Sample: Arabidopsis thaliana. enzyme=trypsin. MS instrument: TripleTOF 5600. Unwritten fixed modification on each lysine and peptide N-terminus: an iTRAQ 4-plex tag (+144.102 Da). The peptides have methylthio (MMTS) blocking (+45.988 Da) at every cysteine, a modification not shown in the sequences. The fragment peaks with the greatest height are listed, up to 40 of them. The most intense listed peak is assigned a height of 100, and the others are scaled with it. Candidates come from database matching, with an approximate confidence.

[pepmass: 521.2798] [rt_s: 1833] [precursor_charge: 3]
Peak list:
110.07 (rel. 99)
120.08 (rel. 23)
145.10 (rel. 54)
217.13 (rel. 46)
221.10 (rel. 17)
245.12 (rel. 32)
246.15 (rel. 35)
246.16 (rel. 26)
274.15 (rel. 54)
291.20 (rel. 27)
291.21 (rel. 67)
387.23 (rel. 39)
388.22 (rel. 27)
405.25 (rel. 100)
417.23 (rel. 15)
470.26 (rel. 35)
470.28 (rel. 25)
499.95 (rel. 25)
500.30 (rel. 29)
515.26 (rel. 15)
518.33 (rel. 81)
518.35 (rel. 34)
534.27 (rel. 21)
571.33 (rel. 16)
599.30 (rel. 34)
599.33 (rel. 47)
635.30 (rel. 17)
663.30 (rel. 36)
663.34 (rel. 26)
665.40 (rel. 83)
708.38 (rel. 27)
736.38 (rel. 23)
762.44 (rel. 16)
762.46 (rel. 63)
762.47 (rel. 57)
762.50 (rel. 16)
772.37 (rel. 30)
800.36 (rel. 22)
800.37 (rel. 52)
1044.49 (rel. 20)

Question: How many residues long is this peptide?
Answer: 10 residues.

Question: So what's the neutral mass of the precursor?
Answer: It comes to 1560.818 Da, via (m/z − 1.00728) × 3.

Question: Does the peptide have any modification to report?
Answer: Yes, this peptide carries oxidation on M3.

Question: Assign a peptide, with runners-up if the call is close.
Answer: ELM[Oxidation]EHPFLNK
Est. probability: 0.99

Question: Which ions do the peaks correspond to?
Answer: 291.21 = y1, 405.25 = y2, 518.35 = y3, 665.40 = y4, 762.46 = y5, 274.15 = b1, 387.23 = b2, 534.27 = b3, 663.30 = b4, 800.37 = b5, 1044.49 = b7, 388.22 = y2-NH3, 246.16 = a1, 772.37 = a5

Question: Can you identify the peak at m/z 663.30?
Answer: The peak at m/z 663.30 is the ion b4, which here means the first 4 residues (ELME), charge 1+.